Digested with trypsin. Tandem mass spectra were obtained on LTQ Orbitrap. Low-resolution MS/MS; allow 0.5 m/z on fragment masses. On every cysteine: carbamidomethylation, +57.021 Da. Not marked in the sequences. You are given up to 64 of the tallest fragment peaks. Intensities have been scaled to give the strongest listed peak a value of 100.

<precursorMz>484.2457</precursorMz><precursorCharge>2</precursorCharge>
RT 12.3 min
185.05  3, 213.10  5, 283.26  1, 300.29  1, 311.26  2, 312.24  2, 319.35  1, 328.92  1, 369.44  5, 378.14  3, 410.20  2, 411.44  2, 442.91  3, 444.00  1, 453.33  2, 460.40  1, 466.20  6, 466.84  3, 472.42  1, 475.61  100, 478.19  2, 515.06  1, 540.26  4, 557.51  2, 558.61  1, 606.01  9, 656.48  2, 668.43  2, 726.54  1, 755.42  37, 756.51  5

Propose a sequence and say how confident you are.
  VLSQSYDR, fairly high

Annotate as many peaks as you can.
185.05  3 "a2", 213.10  5 "b2", 283.26  1 "unassigned", 300.29  1 "unassigned", 311.26  2 "unassigned", 312.24  2 "unassigned", 319.35  1 "unassigned", 328.92  1 "unassigned", 369.44  5 "unassigned", 378.14  3 "y6(2+)", 410.20  2 "unassigned", 411.44  2 "unassigned", 442.91  3 "unassigned", 444.00  1 "unassigned", 453.33  2 "y3", 460.40  1 "unassigned", 466.20  6 "unassigned", 466.84  3 "unassigned", 472.42  1 "unassigned", 475.61  100 "p-H2O(2+)", 478.19  2 "unassigned", 515.06  1 "unassigned", 540.26  4 "y4", 557.51  2 "unassigned", 558.61  1 "unassigned", 606.01  9 "unassigned", 656.48  2 "unassigned", 668.43  2 "unassigned", 726.54  1 "unassigned", 755.42  37 "y6", 756.51  5 "y6 13C"

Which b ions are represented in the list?
b2.

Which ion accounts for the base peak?
The ion observed at m/z 475.61 is p-H2O(2+). It represents the whole peptide after loss of water.

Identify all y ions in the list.
y3, y4 and y6.

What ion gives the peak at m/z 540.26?
That's y4 at m/z 540.26, in other words the last 4 residues (SYDR), charge 1+.